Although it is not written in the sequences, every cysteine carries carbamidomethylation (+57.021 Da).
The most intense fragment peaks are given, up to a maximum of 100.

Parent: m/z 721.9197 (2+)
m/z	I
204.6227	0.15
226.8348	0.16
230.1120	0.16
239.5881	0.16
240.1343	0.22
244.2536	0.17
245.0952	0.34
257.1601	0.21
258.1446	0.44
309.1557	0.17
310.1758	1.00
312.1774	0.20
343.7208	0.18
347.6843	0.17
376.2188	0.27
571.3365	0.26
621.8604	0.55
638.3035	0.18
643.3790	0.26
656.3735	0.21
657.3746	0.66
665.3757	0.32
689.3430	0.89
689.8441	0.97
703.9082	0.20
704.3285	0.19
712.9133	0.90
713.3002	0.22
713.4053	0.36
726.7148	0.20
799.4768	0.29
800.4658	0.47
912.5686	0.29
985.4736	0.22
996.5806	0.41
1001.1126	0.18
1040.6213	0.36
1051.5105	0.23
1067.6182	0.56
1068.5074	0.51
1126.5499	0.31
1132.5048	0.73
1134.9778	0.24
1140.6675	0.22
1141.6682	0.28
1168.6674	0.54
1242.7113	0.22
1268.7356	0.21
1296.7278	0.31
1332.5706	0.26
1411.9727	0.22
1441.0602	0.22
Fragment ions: 376.2188 = y3 +TQK; 643.3790 = y6 +PVA; 799.4768 = y7 +R; 912.5686 = y8 +L; 1040.6213 = y9 +Q; 1141.6682 = y10 +T; 571.3365 = y10++; 1242.7113 = y11 +T; 621.8604 = y11++; 665.3757 = y12++ +S; 800.4658 = b7; 996.5806 = b9 +PV; 1067.6182 = b10 +A; 1168.6674 = b11 +T; 1296.7278 = b12 +Q; 257.1601 = y2-H2O; 258.1446 = y2-NH3; 656.3735 = y12-H2O++; 1140.6675 = a11; 1268.7356 = a12; 712.9133 = precursor-H2O++; 713.4053 = precursor-NH3++; 230.1120 = TQ internal
Interpretation: LSTTQLRPVATQK, probability 99%
Chemical formula: C62H111N19O20 | Theoretical neutral mass: 1441.8253 Da | Mass error: -0.3 ppm | Share of listed intensity explained: 46% | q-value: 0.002 | Taxon: Chaetomium thermophilum | Precursor neutral mass: 1441.825 Da | Order not shown by the fragments: P8-V9

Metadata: This sample is of Thermochaetoides thermophila origin. Sample details: material: purified mitochondrial complex I. The peptides come from proteins digested with trypsin. The fragmentation method was HCD, and the measurements were made on Orbitrap Fusion Lumos.